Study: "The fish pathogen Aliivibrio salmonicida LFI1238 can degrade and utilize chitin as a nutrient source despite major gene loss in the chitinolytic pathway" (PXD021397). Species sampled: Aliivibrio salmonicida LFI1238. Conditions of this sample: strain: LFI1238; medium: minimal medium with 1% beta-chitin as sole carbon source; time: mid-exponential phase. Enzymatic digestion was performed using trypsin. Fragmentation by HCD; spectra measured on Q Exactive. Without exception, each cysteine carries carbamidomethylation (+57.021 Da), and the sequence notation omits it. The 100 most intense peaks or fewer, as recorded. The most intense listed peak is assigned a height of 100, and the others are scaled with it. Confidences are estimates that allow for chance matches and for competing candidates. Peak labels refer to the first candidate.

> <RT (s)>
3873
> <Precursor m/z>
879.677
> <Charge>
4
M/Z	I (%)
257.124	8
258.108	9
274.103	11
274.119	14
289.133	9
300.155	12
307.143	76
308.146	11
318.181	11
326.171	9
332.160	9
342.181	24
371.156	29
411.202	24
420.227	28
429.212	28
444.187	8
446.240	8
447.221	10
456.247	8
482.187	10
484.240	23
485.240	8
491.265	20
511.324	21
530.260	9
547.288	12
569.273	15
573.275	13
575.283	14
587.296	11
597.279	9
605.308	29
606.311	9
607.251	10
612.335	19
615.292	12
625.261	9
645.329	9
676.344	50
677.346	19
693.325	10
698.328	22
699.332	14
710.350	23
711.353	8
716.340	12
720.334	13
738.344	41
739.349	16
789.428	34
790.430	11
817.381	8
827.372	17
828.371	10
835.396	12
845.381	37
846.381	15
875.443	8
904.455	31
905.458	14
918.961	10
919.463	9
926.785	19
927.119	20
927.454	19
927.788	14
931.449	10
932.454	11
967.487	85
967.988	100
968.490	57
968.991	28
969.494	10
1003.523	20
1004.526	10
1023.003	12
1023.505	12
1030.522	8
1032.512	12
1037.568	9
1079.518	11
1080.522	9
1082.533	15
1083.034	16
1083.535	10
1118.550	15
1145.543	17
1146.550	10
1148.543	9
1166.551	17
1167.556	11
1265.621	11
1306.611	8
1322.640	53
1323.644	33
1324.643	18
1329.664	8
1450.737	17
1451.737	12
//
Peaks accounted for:
307.143 → y2+ +CK
420.227 → y3+ +L
491.265 → y4+ +A
605.308 → y5+ +N
676.344 → y6+ +A
789.428 → y7+ +I
904.455 → y8+ +D
1003.523 → y9+ +V
1118.550 → y10+ +D
1265.621 → y11+ +F
1322.640 → y12+ +G
1450.737 → y13+ +K
875.443 → y16++ +GEL
918.961 → y17++ +S
967.487 → y18++ +P
645.329 → y18+++
1082.533 → y20++ +TE
926.785 → y25+++
318.181 → b3+ +FGI
447.221 → b4+ +E
575.283 → b6+ +GA
738.344 → b7+ +Y
835.396 → b8+ +P
932.454 → b9+ +P
1079.518 → b10+ +F
1166.551 → b11+ +S
1306.611 → b24++
289.133 → y2-H2O+
1023.003 → y19-H2O++
429.212 → b4-H2O+
720.334 → b7-H2O+
817.381 → b8-H2O+
1148.543 → b11-H2O+
547.288 → a6+
710.350 → a7+
257.124 → ANA internal
258.108 → EGA internal
274.103 → SGE internal
274.119 → SW internal
300.155 → GIE internal
332.160 → AYP internal
342.181 → PPF internal
371.156 → EPSG internal
484.240 → PSGEL internal
612.335 → PSGELK internal
615.292 → PPFSW internal
716.340 → PPFSWT internal
308.146 → y2+ isotope
485.240 → PSGEL internal isotope
606.311 → y5+ isotope
677.346 → y6+ isotope
711.353 → a7+ isotope
739.349 → b7+ isotope
790.430 → y7+ isotope
905.458 → y8+ isotope
919.463 → y17++ isotope
927.119 → y25+++ isotope
927.454 → y25+++ 2nd isotope
927.788 → y25+++ 3rd isotope
967.988 → y18++ isotope
968.490 → y18++ 2nd isotope
968.991 → y18++ 3rd isotope
1004.526 → y9+ isotope
1023.505 → y19-H2O++ isotope
1080.522 → b10+ isotope
1083.034 → y20++ isotope
1083.535 → y20++ 2nd isotope
1167.556 → b11+ isotope
1323.644 → y12+ isotope
1324.643 → y12+ 2nd isotope
1451.737 → y13+ isotope
Hits:
1) FGIEGAYPPFSWTEPSGELKGFDVDIANALCK: 0.99
Modifications: only the fixed ones
Calculated mass: 3514.6755 Da
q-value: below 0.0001
Order not fixed by the main ion series: F1-I3, G5-A6, T13-E14, G17-L19, C31-K32